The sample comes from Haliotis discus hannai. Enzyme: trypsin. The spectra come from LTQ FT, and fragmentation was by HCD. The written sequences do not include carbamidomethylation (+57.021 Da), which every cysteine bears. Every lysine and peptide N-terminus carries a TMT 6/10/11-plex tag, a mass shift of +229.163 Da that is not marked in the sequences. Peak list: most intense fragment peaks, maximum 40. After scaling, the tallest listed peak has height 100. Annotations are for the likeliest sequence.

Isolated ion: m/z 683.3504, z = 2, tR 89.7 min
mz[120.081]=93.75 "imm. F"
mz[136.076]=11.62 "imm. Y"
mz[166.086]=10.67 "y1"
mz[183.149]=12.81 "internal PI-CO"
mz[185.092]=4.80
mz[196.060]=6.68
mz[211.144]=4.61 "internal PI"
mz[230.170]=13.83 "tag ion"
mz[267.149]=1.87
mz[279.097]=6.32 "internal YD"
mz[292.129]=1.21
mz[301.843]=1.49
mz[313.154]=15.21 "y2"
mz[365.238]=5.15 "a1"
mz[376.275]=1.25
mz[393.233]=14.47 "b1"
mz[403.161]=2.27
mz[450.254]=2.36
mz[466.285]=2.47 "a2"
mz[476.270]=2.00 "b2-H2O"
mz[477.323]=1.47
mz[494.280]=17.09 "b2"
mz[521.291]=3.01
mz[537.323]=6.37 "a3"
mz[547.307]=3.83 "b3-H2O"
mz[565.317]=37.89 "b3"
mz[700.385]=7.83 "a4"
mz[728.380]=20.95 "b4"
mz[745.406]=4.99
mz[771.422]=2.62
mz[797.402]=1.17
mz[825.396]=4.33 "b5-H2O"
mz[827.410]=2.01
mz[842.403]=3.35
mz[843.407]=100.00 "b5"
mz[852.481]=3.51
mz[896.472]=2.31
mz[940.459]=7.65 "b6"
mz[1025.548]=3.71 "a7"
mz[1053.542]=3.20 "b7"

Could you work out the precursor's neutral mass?
The value is 1364.686 Da, the product of (m/z − 1.00728) and 2.

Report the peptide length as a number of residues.
A total of 9 residues.

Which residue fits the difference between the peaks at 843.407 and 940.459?
Subtraction gives 97.052, which matches the residue mass of proline (P) (97.053).

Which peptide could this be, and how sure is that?
YTAYDPIFF, almost certain